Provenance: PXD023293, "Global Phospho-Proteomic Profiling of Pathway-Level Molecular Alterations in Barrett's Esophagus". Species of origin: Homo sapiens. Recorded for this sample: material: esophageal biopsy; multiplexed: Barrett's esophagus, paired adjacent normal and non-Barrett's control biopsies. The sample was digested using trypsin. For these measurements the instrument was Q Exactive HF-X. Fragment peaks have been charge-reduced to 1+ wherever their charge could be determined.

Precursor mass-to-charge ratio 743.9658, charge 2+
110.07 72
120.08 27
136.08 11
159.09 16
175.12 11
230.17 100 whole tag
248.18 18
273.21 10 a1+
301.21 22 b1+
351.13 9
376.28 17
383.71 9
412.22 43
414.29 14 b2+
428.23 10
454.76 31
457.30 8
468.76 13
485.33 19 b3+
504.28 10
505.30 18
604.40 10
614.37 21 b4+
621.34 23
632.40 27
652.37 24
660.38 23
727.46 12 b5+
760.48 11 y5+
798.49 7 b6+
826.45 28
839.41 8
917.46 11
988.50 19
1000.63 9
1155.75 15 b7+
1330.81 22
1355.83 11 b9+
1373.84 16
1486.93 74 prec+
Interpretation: (+229.16)-ALAEIAK(+229.16)AEL (confidence 0.99)
Formula: C62[13C]8H121N13[15N]2O19
Monoisotopic mass: 1485.9172 Da
Share of listed intensity explained: 37%
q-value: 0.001
Taxon: Homo sapiens
Measured neutral mass: 1485.917 Da
Specificity: one end was not made by the enzyme